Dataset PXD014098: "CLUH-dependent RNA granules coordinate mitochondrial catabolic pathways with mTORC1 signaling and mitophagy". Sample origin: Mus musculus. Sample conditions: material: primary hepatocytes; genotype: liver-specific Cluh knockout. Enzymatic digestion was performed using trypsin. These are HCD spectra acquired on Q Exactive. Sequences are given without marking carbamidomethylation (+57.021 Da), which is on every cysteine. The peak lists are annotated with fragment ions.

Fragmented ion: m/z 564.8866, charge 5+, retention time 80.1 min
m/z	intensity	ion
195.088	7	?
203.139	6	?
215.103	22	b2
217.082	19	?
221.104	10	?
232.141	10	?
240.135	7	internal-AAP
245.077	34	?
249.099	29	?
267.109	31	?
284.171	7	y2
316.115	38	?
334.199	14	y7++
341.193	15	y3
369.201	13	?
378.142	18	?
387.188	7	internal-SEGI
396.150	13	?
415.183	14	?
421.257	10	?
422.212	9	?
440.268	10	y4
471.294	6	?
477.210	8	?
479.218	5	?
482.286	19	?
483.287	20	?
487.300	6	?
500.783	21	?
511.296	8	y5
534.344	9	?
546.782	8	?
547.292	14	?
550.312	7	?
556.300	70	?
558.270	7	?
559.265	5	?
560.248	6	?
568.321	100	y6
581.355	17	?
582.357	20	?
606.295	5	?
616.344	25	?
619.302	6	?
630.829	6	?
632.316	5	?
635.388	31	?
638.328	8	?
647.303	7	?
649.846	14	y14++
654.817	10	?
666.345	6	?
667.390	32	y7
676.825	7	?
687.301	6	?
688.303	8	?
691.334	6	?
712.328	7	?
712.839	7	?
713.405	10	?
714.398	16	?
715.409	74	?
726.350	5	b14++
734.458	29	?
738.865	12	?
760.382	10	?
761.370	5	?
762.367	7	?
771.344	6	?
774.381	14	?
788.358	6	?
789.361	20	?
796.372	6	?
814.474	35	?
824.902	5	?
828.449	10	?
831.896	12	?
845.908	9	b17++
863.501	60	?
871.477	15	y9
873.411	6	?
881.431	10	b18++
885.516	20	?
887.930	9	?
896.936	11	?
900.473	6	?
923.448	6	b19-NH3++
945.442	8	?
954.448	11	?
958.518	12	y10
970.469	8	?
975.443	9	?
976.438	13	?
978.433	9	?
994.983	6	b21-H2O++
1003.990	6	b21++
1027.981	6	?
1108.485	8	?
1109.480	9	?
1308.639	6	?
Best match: VDSEGISPNRTSHAAPAATSGFVGAVGHK
Estimated confidence: 99%
Chemical formula: C120H190N38O41; Bond coverage: 14 of 28; Protein match: Peroxisomal multifunctional enzyme type 2 (Hsd17b4, P51660); Location: 302-330; Neutral mass: 2819.397 Da